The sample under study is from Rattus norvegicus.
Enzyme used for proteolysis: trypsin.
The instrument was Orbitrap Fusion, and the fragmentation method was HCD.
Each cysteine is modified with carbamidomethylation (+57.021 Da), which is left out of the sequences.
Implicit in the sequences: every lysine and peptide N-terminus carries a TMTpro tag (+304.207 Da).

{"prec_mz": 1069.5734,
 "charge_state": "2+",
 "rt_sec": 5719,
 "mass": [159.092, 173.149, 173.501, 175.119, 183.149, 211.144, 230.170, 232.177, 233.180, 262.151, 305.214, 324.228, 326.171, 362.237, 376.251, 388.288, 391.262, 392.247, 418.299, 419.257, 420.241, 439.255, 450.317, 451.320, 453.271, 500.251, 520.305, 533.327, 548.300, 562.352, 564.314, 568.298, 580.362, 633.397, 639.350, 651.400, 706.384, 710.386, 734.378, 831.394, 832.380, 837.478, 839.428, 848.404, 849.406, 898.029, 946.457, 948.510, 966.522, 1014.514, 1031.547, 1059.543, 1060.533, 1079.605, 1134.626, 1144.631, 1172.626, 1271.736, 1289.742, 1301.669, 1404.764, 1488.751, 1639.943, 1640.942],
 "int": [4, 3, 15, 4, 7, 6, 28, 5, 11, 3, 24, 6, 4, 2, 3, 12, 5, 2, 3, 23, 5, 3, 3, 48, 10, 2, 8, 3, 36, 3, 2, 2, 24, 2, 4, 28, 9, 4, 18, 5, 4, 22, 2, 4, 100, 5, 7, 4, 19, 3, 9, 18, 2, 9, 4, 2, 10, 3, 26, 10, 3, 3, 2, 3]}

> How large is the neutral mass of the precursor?
A neutral mass of 2137.132 Da follows from (m/z − 1.00728) × 2.

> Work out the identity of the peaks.
159.092 → imm W
183.149 → internal PI-CO
211.144 → internal PI
305.214 → tag ion
324.228 → internal PII
326.171 → internal DPI
391.262 → a1
419.257 → b1
439.255 → internal DPII
451.320 → y1
453.271 → internal PIIE
500.251 → internal IEWA
520.305 → a2
548.300 → b2
562.352 → y2-H2O
580.362 → y2
639.350 → internal PIIEW
651.400 → y3
706.384 → a3
710.386 → internal PIIEWA
734.378 → b3
831.394 → b4-H2O
832.380 → b4-NH3
837.478 → y4
849.406 → b4
946.457 → b5
948.510 → y5-H2O
966.522 → y5
1031.547 → a6
1059.543 → b6
1079.605 → y6
1144.631 → a7
1172.626 → b7
1271.736 → y8-H2O
1289.742 → y8
1301.669 → b8
1404.764 → y9

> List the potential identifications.
NEWDPIIEWAEK (0.99)

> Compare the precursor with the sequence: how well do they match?
Referenced to the computed m/z of 1069.5743, the error is -0.9 ppm.

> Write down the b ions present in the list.
b1, b2, b3, b4, b5, b6, b7 and b8.

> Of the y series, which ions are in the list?
y1, y2, y3, y4, y5, y6, y8 and y9.